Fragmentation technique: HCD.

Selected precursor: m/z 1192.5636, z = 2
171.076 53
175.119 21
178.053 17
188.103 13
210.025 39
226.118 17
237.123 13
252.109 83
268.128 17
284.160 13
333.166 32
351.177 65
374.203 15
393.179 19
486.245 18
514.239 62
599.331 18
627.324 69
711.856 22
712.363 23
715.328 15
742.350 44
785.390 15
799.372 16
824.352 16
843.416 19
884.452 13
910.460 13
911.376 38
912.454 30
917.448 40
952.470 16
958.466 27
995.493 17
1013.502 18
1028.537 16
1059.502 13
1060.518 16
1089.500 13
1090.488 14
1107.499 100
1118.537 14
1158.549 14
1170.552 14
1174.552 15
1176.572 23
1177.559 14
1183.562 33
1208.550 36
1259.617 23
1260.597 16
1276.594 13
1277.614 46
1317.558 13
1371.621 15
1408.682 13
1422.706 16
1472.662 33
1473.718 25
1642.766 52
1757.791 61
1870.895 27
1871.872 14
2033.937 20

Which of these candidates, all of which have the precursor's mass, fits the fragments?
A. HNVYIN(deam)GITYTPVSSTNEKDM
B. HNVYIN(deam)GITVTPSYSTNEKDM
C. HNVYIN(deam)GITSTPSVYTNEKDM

A, sequence HNVYIN(deam)GITYTPVSSTNEKDM.

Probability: 0.90
Peak identities: 252.109 is b2, 284.160 is internal-PVS, 333.166 is b3-H2O, 351.177 is b3, 393.179 is y3, 486.245 is a4, 514.239 is b4, 599.331 is a5, 627.324 is b5, 742.350 is b6, 799.372 is b7, 824.352 is y7, 911.376 is y8, 912.454 is b8, 995.493 is b9-H2O, 1013.502 is b9, 1060.518 is b19^2, 1089.500 is y10-H2O, 1090.488 is y10-NH3, 1107.499 is y10, 1158.549 is b10-H2O, 1176.572 is b10, 1183.562 is precursor-H2O^2, 1208.550 is y11, 1259.617 is b11-H2O, 1260.597 is b11-NH3, 1277.614 is b11, 1371.621 is y12, 1472.662 is y13, 1473.718 is b13, 1642.766 is y15, 1757.791 is y16, 1870.895 is y17, 2033.937 is y18